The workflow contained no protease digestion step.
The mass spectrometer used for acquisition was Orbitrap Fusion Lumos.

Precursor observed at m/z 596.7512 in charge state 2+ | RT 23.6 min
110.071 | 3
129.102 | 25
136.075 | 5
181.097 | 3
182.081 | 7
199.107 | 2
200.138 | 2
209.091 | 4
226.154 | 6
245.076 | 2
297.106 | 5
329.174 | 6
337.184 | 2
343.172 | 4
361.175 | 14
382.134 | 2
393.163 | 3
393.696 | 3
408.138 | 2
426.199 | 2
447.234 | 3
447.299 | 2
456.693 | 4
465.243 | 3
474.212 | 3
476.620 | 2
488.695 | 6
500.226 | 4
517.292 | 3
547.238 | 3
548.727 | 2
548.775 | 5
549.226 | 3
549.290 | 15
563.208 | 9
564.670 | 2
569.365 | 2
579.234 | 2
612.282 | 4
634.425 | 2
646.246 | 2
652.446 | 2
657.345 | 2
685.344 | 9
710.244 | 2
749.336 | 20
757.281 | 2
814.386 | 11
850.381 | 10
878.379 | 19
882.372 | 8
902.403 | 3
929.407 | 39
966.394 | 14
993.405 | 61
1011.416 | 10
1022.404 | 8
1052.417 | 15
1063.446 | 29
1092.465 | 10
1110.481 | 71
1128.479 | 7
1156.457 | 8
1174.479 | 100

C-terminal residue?
The residue is tyrosine (Y).

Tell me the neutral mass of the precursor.
Mass (neutral) 1191.488 Da, computed as (m/z − 1.00728) × 2.

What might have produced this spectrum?
  EPKQM[Oxidation]HEDY - high, 99%

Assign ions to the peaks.
110.071: immonium H
136.075: immonium Y
182.081: y1
199.107: a2
209.091: b2-H2O
297.106: y2
337.184: b3-H2O
382.134: internal HED
408.138: y3-H2O
465.243: b4-H2O
563.208: y4
612.282: b5-H2O
646.246: y5-CH4SO
710.244: y5
749.336: b6-H2O
878.379: b7-H2O
902.403: y7-CH4SO
966.394: y7
993.405: b8-H2O
1011.416: b8
1063.446: y8

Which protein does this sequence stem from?
Histone-lysine N-methyltransferase NSD3 (NSD3, Q9BZ95, Homo sapiens), residues 1315 to 1323.

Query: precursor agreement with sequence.
The theoretical value, m/z 596.7506, yields a relative error of +1.0 ppm.